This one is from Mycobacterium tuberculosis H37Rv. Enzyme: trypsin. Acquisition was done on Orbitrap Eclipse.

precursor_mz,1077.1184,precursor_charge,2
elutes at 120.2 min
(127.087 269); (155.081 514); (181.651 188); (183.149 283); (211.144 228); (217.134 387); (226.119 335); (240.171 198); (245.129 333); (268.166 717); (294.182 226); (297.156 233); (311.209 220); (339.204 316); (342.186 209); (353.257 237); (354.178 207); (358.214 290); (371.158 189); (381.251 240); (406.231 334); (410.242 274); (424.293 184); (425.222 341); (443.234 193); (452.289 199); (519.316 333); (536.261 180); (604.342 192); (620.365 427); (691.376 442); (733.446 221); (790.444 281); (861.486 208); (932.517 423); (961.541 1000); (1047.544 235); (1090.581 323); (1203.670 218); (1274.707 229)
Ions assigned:
ion	m/z
y4	406.231
y5 +L	519.316
y6 +T	620.365
y7 +L	733.446
y9 +PM	961.541
y10 +E	1090.581
y11 +I	1203.670
y12 +A	1274.707
b2 +GP	155.081
b3 +L	268.166
b4 +L	381.251
b5 +A	452.289
a2	127.087
a3	240.171
a4	353.257
a5	424.293
PL-CO internal	183.149
PL internal	211.144
PML internal	342.186
PMLT internal	443.234
Possible sequences:
* GPLLAAGSVLAIEPMLTLGTTK, 0.99
Formula: C97H169N23O29S
Error: +2.1 ppm
Explained intensity: 54%
Backbone bonds with an ion: 12 of 21
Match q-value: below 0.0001
Protein: Methionine aminopeptidase 1 (map-1, P9WK21)
Residues the ladder does not order: G1-P2, A6-L10, P14-M15, G19-K22